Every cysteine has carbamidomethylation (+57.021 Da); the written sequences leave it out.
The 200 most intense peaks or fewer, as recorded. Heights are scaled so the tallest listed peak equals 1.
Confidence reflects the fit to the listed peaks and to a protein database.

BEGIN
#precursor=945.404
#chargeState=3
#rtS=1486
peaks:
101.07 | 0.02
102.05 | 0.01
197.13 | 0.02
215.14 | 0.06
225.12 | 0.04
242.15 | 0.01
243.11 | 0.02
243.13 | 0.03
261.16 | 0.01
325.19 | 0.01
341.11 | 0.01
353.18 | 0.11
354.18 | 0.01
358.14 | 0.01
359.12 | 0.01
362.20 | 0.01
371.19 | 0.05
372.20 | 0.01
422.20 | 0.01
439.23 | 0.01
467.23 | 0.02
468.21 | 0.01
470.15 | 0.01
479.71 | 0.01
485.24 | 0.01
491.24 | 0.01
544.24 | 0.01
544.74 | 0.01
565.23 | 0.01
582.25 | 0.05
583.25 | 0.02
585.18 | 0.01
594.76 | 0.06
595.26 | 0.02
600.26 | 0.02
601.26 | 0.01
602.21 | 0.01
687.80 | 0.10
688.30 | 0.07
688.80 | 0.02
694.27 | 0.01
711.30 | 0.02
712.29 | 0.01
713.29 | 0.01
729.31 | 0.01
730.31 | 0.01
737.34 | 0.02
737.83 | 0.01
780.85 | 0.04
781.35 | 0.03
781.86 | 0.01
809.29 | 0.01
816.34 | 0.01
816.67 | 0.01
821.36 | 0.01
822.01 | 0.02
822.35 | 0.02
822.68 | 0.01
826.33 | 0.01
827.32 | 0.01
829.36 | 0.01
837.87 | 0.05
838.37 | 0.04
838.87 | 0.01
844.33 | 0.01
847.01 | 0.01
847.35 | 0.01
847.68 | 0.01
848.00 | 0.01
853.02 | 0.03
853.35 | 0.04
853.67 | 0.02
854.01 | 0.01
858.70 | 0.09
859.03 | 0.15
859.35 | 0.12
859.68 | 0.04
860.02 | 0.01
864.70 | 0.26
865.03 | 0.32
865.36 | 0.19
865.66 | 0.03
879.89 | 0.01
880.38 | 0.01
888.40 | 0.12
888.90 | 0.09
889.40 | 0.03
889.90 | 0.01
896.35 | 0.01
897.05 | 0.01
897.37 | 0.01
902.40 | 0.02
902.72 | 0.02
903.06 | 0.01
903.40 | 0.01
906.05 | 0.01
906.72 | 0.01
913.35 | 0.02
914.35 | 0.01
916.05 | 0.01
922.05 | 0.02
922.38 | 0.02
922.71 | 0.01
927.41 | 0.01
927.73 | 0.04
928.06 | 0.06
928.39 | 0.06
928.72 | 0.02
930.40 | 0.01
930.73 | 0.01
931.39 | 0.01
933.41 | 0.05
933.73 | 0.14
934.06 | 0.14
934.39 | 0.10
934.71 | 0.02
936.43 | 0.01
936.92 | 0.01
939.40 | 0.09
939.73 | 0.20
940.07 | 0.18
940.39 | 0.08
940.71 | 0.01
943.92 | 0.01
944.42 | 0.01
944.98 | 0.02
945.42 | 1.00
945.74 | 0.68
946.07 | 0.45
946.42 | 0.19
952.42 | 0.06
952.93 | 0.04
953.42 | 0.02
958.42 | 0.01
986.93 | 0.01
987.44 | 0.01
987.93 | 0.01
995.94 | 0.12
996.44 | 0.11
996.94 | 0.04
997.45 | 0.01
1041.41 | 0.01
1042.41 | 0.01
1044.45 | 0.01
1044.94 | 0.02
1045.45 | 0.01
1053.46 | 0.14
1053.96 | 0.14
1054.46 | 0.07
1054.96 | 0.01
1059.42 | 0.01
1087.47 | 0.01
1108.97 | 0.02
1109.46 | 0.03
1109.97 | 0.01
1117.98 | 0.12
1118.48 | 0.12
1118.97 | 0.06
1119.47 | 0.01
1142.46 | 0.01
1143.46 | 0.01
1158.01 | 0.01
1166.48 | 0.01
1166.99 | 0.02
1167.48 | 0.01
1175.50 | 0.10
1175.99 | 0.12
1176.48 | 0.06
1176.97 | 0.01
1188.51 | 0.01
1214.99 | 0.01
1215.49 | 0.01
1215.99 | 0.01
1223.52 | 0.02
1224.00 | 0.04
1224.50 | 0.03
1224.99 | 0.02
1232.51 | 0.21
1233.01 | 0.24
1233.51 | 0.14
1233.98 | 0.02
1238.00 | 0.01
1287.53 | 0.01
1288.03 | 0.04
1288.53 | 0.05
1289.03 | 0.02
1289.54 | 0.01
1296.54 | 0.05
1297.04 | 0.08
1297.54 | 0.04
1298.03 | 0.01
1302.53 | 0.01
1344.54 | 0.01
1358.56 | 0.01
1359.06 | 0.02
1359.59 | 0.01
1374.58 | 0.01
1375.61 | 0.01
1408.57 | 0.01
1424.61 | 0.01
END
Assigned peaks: y2 at 261.16, y3 at 362.20, y4 at 491.24, y7 at 821.36, y8 at 958.42, y8^2+ at 479.71, y9 at 1087.47, y9^2+ at 544.24, y10 at 1188.51, y10^2+ at 594.76, y11 at 1374.58, y11^2+ at 687.80, y12^2+ at 737.34, y13^2+ at 780.85, y14^2+ at 837.87, y15^2+ at 888.40, y16^2+ at 952.42, y17^2+ at 995.94, y18^2+ at 1053.46, y19^2+ at 1117.98, y20^2+ at 1175.50, y21^2+ at 1232.51, y21^3+ at 822.01, y22^2+ at 1296.54, y22^3+ at 864.70, b2 at 243.13, b3 at 371.19, b4 at 485.24, b5 at 600.26, b6 at 729.31, b7 at 844.33, b9 at 1059.42, b22^2+ at 1287.53, b23^2+ at 1344.54, y14-17^2+ at 829.36, y15-17^2+ at 879.89, y17-18^2+ at 986.93, y17-17^2+ at 987.44, y18-18^2+ at 1044.45, y18-17^2+ at 1044.94, y19-18^2+ at 1108.97, y20-18^2+ at 1166.48, y21-17^2+ at 1224.00, y22-17^2+ at 1288.03, b2-18 at 225.12, b3-18 at 353.18, b4-18 at 467.23, b5-18 at 582.25, b6-18 at 711.30, b7-18 at 826.33, b8-18 at 913.35, b9-18 at 1041.41, b10-18 at 1142.46, a1 at 102.05, a2 at 215.14, a7 at 816.34, precursor-18^3+ at 939.40, precursor-17^3+ at 939.73, int IQ at 242.15, int QN at 243.11, int NDE-18 at 341.11, int NDE at 359.12, Q immonium at 101.07, b3-18 isotope at 354.18, b3 isotope at 372.20, y9^2+ isotope at 544.74, y10^2+ isotope at 595.26, b5 isotope at 601.26, y11^2+ isotope at 688.30, y11^2+ 2nd isotope at 688.80, b6 isotope at 730.31, y12^2+ isotope at 737.83, y13^2+ isotope at 781.35, y13^2+ 2nd isotope at 781.86, y21^3+ isotope at 822.35, y21^3+ 2nd isotope at 822.68, y14^2+ isotope at 838.37, y14^2+ 2nd isotope at 838.87, y22^3+ isotope at 865.03, y22^3+ 2nd isotope at 865.36, y15-17^2+ isotope at 880.38, y15^2+ isotope at 888.90, y15^2+ 2nd isotope at 889.40, y15^2+ 3rd isotope at 889.90, b8-18 isotope at 914.35, precursor-17^3+ isotope at 940.07, precursor-17^3+ 2nd isotope at 940.39, y16^2+ isotope at 952.93, y17-17^2+ isotope at 987.93, y17^2+ isotope at 996.44, y17^2+ 2nd isotope at 996.94, y17^2+ 3rd isotope at 997.45, b9-18 isotope at 1042.41, y18^2+ isotope at 1053.96, y18^2+ 2nd isotope at 1054.46, y18^2+ 3rd isotope at 1054.96, y19^2+ isotope at 1118.48, y19^2+ 2nd isotope at 1118.97, y19^2+ 3rd isotope at 1119.47, b10-18 isotope at 1143.46, y20^2+ isotope at 1175.99, y21-17^2+ isotope at 1224.50, y21-17^2+ 2nd isotope at 1224.99, y21^2+ isotope at 1233.01, y21^2+ 2nd isotope at 1233.51, y22-17^2+ isotope at 1288.53, y22-17^2+ 2nd isotope at 1289.03, y22^2+ isotope at 1297.04, y22^2+ 2nd isotope at 1297.54
Peptide call: EIQNDEDSQTNSVWTEHSNEETNK, 0.99
Monoisotopic mass: 2833.1911 Da; Residues whose order the peaks leave open: E1-I2, S18-E20

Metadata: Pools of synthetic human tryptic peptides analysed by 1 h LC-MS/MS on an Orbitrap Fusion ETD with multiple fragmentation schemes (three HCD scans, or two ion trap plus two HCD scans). Sample conditions: run type: standard. Fragmentation was carried out by HCD. Material: synthetic peptides.